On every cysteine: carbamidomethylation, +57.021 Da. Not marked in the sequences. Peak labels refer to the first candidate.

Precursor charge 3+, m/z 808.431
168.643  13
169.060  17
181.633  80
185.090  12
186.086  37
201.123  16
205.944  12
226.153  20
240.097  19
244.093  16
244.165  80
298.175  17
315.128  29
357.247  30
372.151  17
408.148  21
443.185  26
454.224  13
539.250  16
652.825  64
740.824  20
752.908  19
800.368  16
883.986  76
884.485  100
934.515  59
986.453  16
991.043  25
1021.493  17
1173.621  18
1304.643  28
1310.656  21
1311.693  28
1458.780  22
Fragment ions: 244.17 (y2), 357.25 (y3), 1173.62 (y10), 883.99 (y15^2), 934.52 (y16^2), 991.04 (y17^2), 186.09 (b2), 315.13 (b3), 443.19 (b4), 226.15 (y2-H2O), 169.06 (b2-NH3), 539.25 (b5-NH3), 244.09 (internal NE), 298.18 (internal TPV), 372.15 (internal NEQ), 884.49 (y15^2 isotope)
Best candidate: ANEQITPVIFHNLIMDMVLPK, 90%
Elemental formula: C110H179N27O30S2
Calculated monoisotopic mass: 2422.2753 Da
Backbone bonds with an ion: 8 of 20
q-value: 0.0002
From protein: Vacuolar v-SNARE NYV1 (NYV1, Q12255)
Residues: 37-57
Taxon: Saccharomyces cerevisiae
Precursor neutral mass: 2422.271 Da
Residues whose order the peaks leave open: A1-N2, P7-H11, N12-V18, P20-K21

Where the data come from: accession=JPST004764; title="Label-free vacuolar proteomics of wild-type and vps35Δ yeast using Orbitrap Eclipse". This one is from Saccharomyces cerevisiae. Conditions of this sample: strain: BY4741; material: isolated vacuoles; genotype: vps35 deletion; time: stationary phase. Protease used: trypsin. Run on Orbitrap Eclipse, fragmented with HCD.